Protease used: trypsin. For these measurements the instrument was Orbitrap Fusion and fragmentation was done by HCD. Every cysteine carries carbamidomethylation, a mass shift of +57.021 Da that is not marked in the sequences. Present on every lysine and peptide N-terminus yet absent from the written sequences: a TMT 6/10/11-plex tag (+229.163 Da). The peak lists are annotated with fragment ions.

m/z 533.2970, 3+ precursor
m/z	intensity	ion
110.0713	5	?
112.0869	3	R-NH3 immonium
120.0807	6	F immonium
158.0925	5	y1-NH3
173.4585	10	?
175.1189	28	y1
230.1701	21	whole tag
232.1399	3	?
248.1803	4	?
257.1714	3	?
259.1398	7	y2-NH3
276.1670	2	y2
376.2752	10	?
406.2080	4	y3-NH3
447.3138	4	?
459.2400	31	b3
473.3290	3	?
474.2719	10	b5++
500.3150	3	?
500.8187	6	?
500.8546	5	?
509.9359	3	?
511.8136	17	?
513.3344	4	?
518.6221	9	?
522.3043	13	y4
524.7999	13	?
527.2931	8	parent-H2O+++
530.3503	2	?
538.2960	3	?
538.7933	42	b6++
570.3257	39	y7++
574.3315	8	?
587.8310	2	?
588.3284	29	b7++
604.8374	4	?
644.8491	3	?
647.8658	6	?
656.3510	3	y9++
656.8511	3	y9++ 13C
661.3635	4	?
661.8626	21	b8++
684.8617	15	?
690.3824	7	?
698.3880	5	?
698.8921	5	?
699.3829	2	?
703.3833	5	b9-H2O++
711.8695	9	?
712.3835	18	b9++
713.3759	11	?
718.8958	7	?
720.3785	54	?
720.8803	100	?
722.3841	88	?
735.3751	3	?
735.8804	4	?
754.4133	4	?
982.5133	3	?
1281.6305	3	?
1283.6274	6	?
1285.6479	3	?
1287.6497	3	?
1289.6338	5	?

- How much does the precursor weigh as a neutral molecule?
  The neutral mass is 1596.869 Da, from (m/z − 1.00728) × 3.

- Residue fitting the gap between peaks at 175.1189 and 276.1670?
  The gap equals 101.0481 and corresponds to threonine (T), which has a residue mass of 101.0477.

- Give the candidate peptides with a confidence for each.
  1. GGN[+0.9840]MKEVFTR - very high

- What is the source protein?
  Creatine kinase B-type (CKB, P12277), residues 243 to 252.

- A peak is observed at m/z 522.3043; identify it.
  mz=522.3043; ion=y4; description=the last 4 residues (VFTR), charge 1+